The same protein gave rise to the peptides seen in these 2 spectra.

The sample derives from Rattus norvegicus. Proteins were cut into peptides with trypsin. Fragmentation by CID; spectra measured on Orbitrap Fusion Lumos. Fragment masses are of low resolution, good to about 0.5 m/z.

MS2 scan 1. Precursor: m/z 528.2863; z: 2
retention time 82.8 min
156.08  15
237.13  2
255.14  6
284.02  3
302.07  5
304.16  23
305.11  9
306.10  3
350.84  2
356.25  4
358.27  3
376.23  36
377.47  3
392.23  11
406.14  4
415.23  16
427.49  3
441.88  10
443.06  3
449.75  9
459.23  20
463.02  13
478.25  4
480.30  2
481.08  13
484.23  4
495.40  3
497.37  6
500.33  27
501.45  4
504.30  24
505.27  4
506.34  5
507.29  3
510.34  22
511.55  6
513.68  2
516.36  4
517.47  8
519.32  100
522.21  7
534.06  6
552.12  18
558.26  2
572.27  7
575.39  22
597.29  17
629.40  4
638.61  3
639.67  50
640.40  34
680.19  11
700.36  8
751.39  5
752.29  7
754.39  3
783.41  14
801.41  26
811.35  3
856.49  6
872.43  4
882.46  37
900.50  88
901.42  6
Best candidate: (+229.16)-NDIGATVH
Confidence in the match: 99%
Explained peaks:
y1	156.08
y2-H2O	237.13
y2	255.14
y3	356.25
b2	459.23
y5	484.23
prec-H2O 2+	519.32
b3	572.27
y6	597.29
b4	629.40
b5	700.36
b6-H2O	783.41
b6	801.41
b7-H2O	882.46
b7	900.50
b7 isotope	901.42

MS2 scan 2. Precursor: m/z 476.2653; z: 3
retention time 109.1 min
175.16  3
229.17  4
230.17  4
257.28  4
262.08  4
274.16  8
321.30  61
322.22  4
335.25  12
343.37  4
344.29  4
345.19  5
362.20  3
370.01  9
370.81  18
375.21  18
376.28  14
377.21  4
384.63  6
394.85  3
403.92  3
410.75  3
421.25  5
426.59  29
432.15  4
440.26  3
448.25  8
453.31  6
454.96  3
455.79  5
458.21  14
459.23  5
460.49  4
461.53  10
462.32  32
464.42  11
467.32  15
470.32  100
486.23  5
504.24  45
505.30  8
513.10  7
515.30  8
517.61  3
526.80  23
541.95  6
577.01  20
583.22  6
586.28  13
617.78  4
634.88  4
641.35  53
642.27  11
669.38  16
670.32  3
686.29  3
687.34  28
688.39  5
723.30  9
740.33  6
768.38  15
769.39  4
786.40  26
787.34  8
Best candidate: (+229.16)-DIGATVHELSR
Confidence in the match: 99%
Explained peaks:
y1	175.16
y2	262.08
y5 2+	321.30
b5-H2O 2+	335.25
b1	345.19
y6 2+	370.81
y3	375.21
y7 2+	421.25
b2-H2O	440.26
b2	458.21
b2 isotope	459.23
b7 2+	462.32
prec-H2O 3+	470.32
y4-H2O	486.23
y4	504.24
y4 isotope	505.30
b3	515.30
b8 2+	526.80
y10 2+	541.95
b4	586.28
y5	641.35
y5 isotope	642.27
b5	687.34
b5 isotope	688.39
y6-NH3	723.30
y6	740.33
b6-H2O	768.38
b6-H2O isotope	769.39
b6	786.40
b6 isotope	787.34

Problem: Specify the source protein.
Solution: Phenylalanine-4-hydroxylase (Pah, P04176).

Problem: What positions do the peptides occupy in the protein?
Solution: NDIGATVH (100-107), DIGATVHELSR (101-111).

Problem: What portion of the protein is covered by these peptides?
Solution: 3% coverage, from 12 of 453 residues.